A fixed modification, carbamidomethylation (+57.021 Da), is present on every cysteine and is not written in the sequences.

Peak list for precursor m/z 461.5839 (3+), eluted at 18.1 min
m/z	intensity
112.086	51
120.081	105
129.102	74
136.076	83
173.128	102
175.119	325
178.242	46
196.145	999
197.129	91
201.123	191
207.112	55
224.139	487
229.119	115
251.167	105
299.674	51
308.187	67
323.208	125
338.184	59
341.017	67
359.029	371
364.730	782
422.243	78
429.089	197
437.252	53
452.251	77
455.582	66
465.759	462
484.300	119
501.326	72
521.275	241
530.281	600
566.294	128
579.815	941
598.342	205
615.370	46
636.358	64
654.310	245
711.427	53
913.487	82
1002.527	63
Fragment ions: 175.12 [y1+], 501.33 [y4+], 251.17 [y4++], 615.37 [y5+], 308.19 [y5++], 364.73 [y6++], 422.24 [y7++], 465.76 [y8++], 530.28 [y9++], 579.82 [y10++], 636.36 [y11++], 484.30 [y4-NH3+], 598.34 [y5-NH3+], 299.67 [y5-NH3++], 711.43 [y6-NH3+], 913.49 [y8-NH3+], 521.28 [y9-H2O++], 207.11 [b2-H2O+], 197.13 [a2+], 455.58 [precursor-H2O+++], 201.12 [int(VE-CO)], 229.12 [int(VE)], 112.09 [imm(R-NH3)]
ID: [Gln->pyro-Glu]-QLVESDINGLRR
Certainty: 99%
Calculated monoisotopic mass: 1381.7314 Da | Bond coverage: 9 of 11 | Neutral mass: 1381.730 Da | Stretches of unproven order: G9-R11

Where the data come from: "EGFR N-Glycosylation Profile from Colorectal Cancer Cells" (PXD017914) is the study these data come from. The sample is from Homo sapiens. Conditions of this sample: material: EGFR immunoprecipitate from colorectal cancer cells (in-gel digest); extract: EGFR immunoprecipitation, ~170 kDa gel band. The peptides result from digestion with trypsin. The fragmentation method was HCD, and the measurements were made on Orbitrap Fusion.